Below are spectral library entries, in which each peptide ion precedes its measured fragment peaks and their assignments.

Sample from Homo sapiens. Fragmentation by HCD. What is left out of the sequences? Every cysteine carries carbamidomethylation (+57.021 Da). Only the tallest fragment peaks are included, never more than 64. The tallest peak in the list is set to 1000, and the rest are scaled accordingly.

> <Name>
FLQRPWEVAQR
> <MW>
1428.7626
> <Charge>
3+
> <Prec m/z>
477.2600
#质荷比  相对强度  归属
110.072  22
120.081  1000  imm(F)
129.103  94
130.087  24
136.076  55
142.123  21
143.118  30
147.113  63
169.134  23
175.120  130  y1
180.102  267
183.150  25
187.145  835
197.129  133
201.123  79
211.145  23
215.140  292
223.046  51
223.108  61
225.123  23
233.165  915  a2
244.101  62
248.161  70
261.128  99
261.160  241  b2
268.141  75
284.140  23  int(PW)
285.168  79  y2-H2O
288.203  89
295.105  22
303.178  25  y2
355.071  45
360.225  68
369.126  21
374.215  207  y3
417.244  24
459.288  61
459.814  160
473.285  268  y4
495.833  69
521.282  53  y8++
546.332  135
576.310  85  y9-H2O++
576.803  73  y9-NH3++
585.314  378  y9++
602.328  99  y5
617.365  27
623.346  93
624.344  174
641.856  80  y10++
665.190  23
669.344  22
685.198  26
693.358  376
697.345  64
703.424  57
731.418  49
736.427  188
737.429  727
743.474  56
840.392  24
885.457  152  y7
957.495  21  b7
958.501  27
Confidence: good, 90%

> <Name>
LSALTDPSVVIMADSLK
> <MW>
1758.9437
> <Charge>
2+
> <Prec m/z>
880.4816
#质荷比  相对强度  归属
157.134  49  int(AL-CO)
173.129  17  a2
183.113  174  b2-H2O
185.129  55  int(AL)
197.129  22  int(LT-H2O)
201.124  36  b2
209.129  48
215.140  35  int(LT)
227.140  25
254.151  465  b3-H2O
266.150  23  int(PSV-H2O)
268.167  19  int(ALT-H2O)
272.161  267  b3
284.161  28  int(PSV)
286.177  20  int(ALT)
312.156  36  int(LTD-H2O)
330.167  38  int(LTD)
337.188  78
340.224  33
347.230  38  y3
355.198  154
357.250  198  a4
367.236  19  b4-H2O
369.178  21
373.209  47  int(SALT)
383.191  43
385.245  116  b4
401.205  61  int(ALTD)
423.260  24
440.288  20
441.270  19
450.272  40
452.215  91
458.300  27  a5
462.257  54  y4
468.283  108  b5-H2O
470.225  102
486.293  61  b5
488.237  59
533.294  90  y5
555.315  18
565.298  52
573.325  25  a6
580.323  31  y11++
583.310  175  b6-H2O
601.321  204  b6
664.335  141  y6
744.906  20  y14++
771.415  28  y15-H2O++
777.419  132  y7
813.421  28
866.460  25  b9-H2O
871.477  46  p-H2O++
876.488  196  y8
884.473  32  b9
965.521  17
975.552  35  y9
983.537  22  b10
1062.589  54  y10
1141.641  19  y11-H2O
1159.642  1000  y11
1274.670  367  y12
1375.719  387  y13
1488.804  35  y14
Confidence: firm, 99%

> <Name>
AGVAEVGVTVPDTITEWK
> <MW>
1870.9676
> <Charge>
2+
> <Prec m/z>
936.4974
#质荷比  相对强度  归属
110.072  100
120.081  180
129.103  375  y1-H2O
130.087  93  y1-NH3
136.076  186
138.055  178
147.113  139  y1
155.082  91
155.118  83
157.098  124  int(GV)
159.092  225  imm(W)
171.113  124  int(VA)
173.092  79  int(AE-CO)
175.119  92
183.113  278  int(VT-H2O)
200.140  91  a3
201.087  312  int(AE)
201.124  104  int(VT)
213.087  227  int(PD)
228.135  555  b3
240.135  169  int(GVT-H2O)
254.150  82
255.134  157
258.146  110  int(GVT)
271.177  84  a4
282.182  150
296.125  225  int(PDT-H2O)
299.172  225  b4
300.156  176  int(VAE)
311.172  104
312.156  116  int(VPD)
314.135  309  int(PDT)
329.145  83
333.193  198  y2
339.167  164
339.203  139
353.219  125
357.177  156  int(GVAE)
383.193  138
399.224  113  int(VAEV)
400.220  191  a5
409.208  84
410.204  127  b5-H2O
427.219  133  int(PDTI)
428.215  415  b5
444.225  86  y3-H2O
482.261  154
499.289  166  a6
509.274  105  b6-H2O
527.284  224  b6
563.283  230  y4
584.304  194  b7
639.301  80
657.313  88  int(PDTITE)
683.374  156  b8
766.411  125  b9-H2O
777.416  147  y6
865.481  127  b10-H2O
989.496  1000  y8
1088.565  216  y9
1189.613  553  y10
1288.681  141  y11
1345.702  591  y12
1444.773  197  y13
Confidence: firm, 99%

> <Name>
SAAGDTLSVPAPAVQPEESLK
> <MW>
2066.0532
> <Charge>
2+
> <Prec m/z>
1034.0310
#质荷比  相对强度  归属
131.081  56  a2
141.102  57  int(PA-CO)
147.113  66  y1
159.076  110  b2
169.097  217  int(PA)
175.119  147
187.144  83  int(TL-CO)
215.139  96  int(TL)
217.082  96  int(DT)
230.113  63  b3
244.092  169  int(AGD)
256.093  80  int(GDT-H2O)
268.165  189  int(VPA)
274.103  125  int(GDT)
284.160  128  int(SVP)
285.192  59
288.203  71
309.153  49
315.130  94  int(AAGD)
327.129  112
327.166  156
337.187  185  int(PAPA)
345.140  127  int(AGDT)
347.229  73  y3
356.144  135  int(PEE)
384.151  104  b5-H2O
396.149  45
396.224  330  int(PAVQ)
398.203  138
402.161  107  b5
408.260  54
412.218  50
425.165  52
436.255  162  int(PAPAV)
443.176  75  int(PEES)
453.283  51
455.221  55
458.224  55
467.188  89
472.323  83
476.270  96  y4
485.198  133  b6-H2O
503.210  115  b6
509.235  46
538.251  63
564.314  223  int(PAPAVQ)
580.272  65
598.282  84  b7-H2O
653.287  63
667.304  78
671.299  53
684.356  64  y6-H2O
685.314  92  b8-H2O
702.366  1000  y6
766.373  56
812.416  94  y7-H2O
813.400  162  y7-NH3
830.428  80  y7
838.396  47
886.458  50
929.495  95  y8
1097.581  357  y10
1168.622  58  y11
1265.671  493  y12
Confidence: firm, 98%